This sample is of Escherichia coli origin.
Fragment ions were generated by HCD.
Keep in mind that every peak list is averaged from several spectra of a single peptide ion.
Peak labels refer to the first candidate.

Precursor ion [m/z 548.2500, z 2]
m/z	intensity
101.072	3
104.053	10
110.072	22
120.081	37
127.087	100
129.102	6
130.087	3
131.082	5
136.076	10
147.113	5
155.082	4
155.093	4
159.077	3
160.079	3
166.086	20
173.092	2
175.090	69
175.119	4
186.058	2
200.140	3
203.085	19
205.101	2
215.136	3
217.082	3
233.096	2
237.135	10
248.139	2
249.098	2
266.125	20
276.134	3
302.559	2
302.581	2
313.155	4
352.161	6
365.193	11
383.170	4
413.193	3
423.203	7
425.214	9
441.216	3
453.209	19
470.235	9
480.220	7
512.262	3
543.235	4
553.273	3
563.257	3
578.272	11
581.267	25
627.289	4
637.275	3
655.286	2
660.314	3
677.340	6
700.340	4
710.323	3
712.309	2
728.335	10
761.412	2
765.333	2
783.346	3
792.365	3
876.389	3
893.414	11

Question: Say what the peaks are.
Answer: 166.086 -> y1; 313.155 -> y2; 441.216 -> y3; 578.272 -> y4; 677.340 -> y5; 792.365 -> y6; 893.414 -> y7; 203.085 -> b2; 655.286 -> b6; 783.346 -> b7; 423.203 -> y3-H2O; 660.314 -> y5-NH3; 876.389 -> y7-NH3; 637.275 -> b6-H2O; 765.333 -> b7-H2O; 383.170 -> b7-H2O++; 175.090 -> a2; 276.134 -> a3; 627.289 -> a6; 205.101 -> int MT-CO; 217.082 -> int TD; 233.096 -> int MT; 237.135 -> int VH; 266.125 -> int HQ; 352.161 -> int DVH; 365.193 -> int VHQ; 413.193 -> int HQF; 453.209 -> int TDVH; 480.220 -> int DVHQ; 512.262 -> int VHQF; 101.072 -> immonium Q; 104.053 -> immonium M; 110.072 -> immonium H; 120.081 -> immonium F

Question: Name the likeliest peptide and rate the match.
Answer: AMTDVHQFF
Probability correct: 99%

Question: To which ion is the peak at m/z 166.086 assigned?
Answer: At m/z 166.086: y1, corresponding to the last residue (F), charge 1+.